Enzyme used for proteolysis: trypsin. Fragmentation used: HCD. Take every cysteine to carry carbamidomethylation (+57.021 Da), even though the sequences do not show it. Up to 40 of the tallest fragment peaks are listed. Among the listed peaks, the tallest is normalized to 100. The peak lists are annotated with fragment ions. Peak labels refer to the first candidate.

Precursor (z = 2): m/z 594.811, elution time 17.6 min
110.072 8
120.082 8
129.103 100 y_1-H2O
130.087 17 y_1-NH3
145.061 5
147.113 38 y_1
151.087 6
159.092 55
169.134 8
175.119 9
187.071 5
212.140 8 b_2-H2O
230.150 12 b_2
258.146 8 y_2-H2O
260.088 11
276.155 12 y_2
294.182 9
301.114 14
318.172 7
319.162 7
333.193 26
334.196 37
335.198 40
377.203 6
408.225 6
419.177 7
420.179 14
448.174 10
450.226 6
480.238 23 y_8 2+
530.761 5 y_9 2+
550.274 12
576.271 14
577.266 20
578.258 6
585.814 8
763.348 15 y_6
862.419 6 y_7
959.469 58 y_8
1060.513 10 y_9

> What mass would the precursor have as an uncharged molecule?
1187.607 Da, calculated as (m/z − 1.00728) × 2.

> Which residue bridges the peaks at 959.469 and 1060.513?
A difference of 101.044 is observed; it matches threonine (T), residue mass 101.048.

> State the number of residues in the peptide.
Its length is 10 residues.

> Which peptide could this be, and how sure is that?
KTPVTEQEEK, 99%

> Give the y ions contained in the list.
y1, y2, y6, y7, y8 and y9.

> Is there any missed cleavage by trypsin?
The number of missed sites is 1: after K1.

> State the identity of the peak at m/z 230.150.
The signal at m/z 230.150 corresponds to b_2, namely the first 2 residues (KT), charge 1+.

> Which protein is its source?
Sister chromatid cohesion protein PDS5 homolog B (PDS5B, Q9NTI5), residues 1219 to 1228.